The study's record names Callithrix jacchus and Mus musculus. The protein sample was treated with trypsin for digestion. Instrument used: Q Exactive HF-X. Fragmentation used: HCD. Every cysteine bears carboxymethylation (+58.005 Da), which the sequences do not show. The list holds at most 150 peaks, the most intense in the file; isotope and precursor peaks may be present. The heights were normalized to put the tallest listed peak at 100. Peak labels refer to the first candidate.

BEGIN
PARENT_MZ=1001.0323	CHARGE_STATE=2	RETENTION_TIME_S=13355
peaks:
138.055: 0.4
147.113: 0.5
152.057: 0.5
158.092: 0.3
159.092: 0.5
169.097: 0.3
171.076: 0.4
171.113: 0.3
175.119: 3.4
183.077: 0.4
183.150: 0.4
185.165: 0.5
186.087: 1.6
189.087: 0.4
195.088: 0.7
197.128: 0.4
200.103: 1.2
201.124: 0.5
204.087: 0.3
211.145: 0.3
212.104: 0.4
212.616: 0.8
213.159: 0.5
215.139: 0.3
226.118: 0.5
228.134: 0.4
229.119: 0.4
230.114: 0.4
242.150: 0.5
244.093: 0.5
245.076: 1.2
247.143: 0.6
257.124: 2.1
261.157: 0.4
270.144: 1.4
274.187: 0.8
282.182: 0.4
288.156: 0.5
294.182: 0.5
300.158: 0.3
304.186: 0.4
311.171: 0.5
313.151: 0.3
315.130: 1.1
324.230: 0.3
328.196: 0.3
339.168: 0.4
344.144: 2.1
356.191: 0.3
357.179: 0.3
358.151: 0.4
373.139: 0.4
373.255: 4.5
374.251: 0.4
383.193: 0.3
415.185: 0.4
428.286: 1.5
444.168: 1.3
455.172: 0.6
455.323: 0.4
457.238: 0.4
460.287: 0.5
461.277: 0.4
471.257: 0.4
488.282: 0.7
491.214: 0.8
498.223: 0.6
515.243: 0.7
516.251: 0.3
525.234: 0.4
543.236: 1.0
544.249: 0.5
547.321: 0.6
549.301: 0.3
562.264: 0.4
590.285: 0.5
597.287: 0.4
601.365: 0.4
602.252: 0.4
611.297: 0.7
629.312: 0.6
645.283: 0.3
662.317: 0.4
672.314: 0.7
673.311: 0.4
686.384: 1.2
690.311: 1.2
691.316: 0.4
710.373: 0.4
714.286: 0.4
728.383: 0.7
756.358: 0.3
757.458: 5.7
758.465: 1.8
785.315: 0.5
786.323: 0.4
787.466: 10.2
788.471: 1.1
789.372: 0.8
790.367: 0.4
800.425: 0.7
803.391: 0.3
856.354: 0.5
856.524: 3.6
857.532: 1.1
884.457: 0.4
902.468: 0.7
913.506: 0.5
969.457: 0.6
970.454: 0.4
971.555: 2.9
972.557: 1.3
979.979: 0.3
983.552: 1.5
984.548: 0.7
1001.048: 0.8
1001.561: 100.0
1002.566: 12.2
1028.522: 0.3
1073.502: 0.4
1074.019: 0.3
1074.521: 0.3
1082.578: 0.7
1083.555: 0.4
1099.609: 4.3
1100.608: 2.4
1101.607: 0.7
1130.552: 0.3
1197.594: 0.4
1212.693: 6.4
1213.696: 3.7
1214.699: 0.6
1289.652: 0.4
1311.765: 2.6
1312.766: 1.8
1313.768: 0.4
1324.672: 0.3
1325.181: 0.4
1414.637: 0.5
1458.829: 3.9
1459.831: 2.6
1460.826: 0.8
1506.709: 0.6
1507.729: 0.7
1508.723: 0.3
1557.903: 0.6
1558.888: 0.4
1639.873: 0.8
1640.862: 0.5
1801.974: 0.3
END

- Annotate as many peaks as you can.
  158.092 -> y1-NH3; 175.119 -> y1; 183.077 -> b2-NH3; 183.150 -> int(PL-CO); 185.165 -> int(VL-CO); 197.128 -> int(VP); 200.103 -> b2; 201.124 -> int(LS); 211.145 -> int(PL); 213.159 -> int(VL); 229.119 -> int(EV); 242.150 -> int(LQ); 244.093 -> int(QD); 245.076 -> int(DE); 247.143 -> int(VF); 270.144 -> int(LSS-H2O); 274.187 -> y2; 288.156 -> int(LSS); 315.130 -> b3; 344.144 -> int(DEV); 357.179 -> int(LQD); 373.255 -> y3; 444.168 -> b4; 460.287 -> y4; 491.214 -> int(DEVF); 515.243 -> a5; 525.234 -> b5-H2O; 543.236 -> b5; 547.321 -> y5; 662.317 -> a6; 690.311 -> b6; 691.316 -> b6 isotope; 757.458 -> y7; 758.465 -> y7 isotope; 789.372 -> b7; 856.524 -> y8; 857.532 -> y8 isotope; 884.457 -> b8-H2O; 902.468 -> b8; 971.555 -> y9; 972.557 -> y9 isotope; 1082.578 -> y10-NH3; 1099.609 -> y10; 1100.608 -> y10 isotope; 1101.607 -> y10 2nd isotope; 1212.693 -> y11; 1213.696 -> y11 isotope; 1214.699 -> y11 2nd isotope; 1311.765 -> y12; 1312.766 -> y12 isotope; 1313.768 -> y12 2nd isotope; 1458.829 -> y13; 1459.831 -> y13 isotope; 1460.826 -> y13 2nd isotope; 1557.903 -> y14; 1801.974 -> y16

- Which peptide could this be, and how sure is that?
  AQDEVFVLQDVPLSSVVR
Certainty: 99%